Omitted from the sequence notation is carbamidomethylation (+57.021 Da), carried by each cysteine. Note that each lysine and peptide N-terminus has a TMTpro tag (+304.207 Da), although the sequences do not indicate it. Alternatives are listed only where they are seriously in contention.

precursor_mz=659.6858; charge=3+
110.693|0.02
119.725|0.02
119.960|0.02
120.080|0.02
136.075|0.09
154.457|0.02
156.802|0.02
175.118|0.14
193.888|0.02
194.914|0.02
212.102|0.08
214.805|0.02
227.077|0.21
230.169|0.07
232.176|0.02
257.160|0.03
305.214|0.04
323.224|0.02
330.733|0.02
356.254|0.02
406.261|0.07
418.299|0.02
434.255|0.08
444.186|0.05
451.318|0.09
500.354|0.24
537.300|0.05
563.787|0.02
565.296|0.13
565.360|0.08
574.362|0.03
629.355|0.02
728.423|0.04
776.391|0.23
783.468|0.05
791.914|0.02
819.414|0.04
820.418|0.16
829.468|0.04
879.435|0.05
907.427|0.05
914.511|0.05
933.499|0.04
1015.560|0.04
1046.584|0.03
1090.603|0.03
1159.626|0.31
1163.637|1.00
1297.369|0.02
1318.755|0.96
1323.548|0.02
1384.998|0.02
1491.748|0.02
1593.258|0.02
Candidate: EMPNMIQTYNK - very high, 99%
Calculated monoisotopic mass: 1976.0356 Da
Error: -0.0 ppm
Matched intensity: 20%
Measured neutral mass: 1976.036 Da
Residues the ladder does not order: P3-N4, I6-Q7
Assigned peaks: 776.391 (b4), 565.296 (b2), 451.318 (y1), 136.075 (imm Y), 565.360 (y2), 434.255 (b1), 406.261 (a1), 537.300 (a2), 879.435 (a5), 907.427 (b5), 728.423 (y3), 305.214 (intact tag), 829.468 (y4)

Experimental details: The proteins were cleaved with trypsin. The instrument in this experiment was Orbitrap Exploris 480. Fragment m/z values are singly charged equivalents where a charge could be assigned, and as recorded otherwise.